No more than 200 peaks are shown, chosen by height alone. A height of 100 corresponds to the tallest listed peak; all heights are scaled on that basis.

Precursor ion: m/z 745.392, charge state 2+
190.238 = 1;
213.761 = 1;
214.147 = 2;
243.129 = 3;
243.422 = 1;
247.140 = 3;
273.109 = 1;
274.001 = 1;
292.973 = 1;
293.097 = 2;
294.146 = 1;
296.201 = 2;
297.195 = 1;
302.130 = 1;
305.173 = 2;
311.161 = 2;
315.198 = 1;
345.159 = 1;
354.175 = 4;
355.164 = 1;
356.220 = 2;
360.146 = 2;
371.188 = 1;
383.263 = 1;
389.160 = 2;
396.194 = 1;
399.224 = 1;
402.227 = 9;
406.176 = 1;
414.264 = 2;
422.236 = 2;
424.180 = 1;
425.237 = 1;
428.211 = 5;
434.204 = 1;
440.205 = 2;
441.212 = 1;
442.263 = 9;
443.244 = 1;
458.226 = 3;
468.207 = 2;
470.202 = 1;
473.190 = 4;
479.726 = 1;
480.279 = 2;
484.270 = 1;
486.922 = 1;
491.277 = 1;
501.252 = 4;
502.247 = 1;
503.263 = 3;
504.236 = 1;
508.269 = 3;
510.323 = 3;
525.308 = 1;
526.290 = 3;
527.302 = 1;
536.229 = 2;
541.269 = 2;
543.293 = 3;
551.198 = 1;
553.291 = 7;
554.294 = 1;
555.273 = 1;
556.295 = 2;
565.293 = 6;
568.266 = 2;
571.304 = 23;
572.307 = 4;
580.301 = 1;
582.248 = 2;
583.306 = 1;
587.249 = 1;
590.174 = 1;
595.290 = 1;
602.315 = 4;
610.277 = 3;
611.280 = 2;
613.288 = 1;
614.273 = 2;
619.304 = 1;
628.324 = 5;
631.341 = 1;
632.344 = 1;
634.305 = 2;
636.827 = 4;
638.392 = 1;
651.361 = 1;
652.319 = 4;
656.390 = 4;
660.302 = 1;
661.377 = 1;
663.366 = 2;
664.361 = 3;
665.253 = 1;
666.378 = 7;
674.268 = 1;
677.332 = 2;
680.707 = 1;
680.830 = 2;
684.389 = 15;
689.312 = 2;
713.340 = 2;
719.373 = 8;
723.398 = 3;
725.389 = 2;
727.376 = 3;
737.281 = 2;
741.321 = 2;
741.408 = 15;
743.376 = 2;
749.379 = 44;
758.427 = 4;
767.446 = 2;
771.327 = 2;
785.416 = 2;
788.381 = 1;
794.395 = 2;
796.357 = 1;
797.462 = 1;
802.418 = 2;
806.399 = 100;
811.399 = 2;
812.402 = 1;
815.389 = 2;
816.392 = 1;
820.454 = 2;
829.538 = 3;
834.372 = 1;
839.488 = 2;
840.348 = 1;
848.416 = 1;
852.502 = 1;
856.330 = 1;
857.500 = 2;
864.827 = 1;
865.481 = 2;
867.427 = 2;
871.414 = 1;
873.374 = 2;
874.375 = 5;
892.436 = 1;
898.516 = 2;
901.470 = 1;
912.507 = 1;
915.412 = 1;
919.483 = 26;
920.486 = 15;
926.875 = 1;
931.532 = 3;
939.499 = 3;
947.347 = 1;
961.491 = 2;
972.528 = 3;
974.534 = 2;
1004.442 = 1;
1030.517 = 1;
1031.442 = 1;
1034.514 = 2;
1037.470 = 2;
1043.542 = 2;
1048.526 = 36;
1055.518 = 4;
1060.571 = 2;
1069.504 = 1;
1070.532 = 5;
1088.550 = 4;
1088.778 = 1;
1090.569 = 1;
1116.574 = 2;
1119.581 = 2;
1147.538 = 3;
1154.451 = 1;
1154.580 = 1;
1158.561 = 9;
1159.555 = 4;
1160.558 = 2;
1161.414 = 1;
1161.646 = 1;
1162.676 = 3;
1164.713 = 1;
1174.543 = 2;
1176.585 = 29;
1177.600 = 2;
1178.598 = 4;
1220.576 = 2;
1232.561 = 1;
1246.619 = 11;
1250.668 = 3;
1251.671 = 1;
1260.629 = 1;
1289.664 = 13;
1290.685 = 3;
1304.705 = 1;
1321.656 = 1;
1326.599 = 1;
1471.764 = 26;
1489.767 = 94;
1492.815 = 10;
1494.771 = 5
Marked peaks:
y4	402.227
y5 +Y	565.293
y6 +S	652.319
y7 +P	749.379
y8 +G	806.399
y9 +L	919.483
y10 +E	1048.526
y11 +Q	1176.585
y12 +I	1289.664
b4	442.263
b5 +E	571.304
b6 +L	684.389
b7 +G	741.408
b10 +PSY	1088.550
y8-H2O	788.381
y9-H2O	901.470
y10-H2O	1030.517
y11-H2O	1158.561
y12-NH3²⁺	636.827
b4-NH3	425.237
b5-H2O	553.291
b6-H2O	666.378
b7-H2O	723.398
b8-H2O	820.454
b10-H2O	1070.532
a6	656.390
IQE internal	371.188
QELG internal	428.211
IQEL internal	484.270
b5-H2O+i	554.294
b5+i	572.307
y9+i	920.486
y11-H2O+i	1159.555
y11-H2O+2i	1160.558
Putative peptide: LSIQELGPSYPASK
Confidence: 0.99
Modified residues: none
Molecular formula: C67H108N16O22
Share of listed intensity explained: 49%
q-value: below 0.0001
From protein: adenosine kinase (PDIGIT_LOCUS9495, A0A9W4XSX1)
Residues: 400-413
Observed mass: 1488.769 Da
Residues whose order the peaks leave open: L1-S2, P11-K14

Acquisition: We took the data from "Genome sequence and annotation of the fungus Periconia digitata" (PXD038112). This one is from Periconia digitata. Digested with trypsin. Run on timsTOF Pro.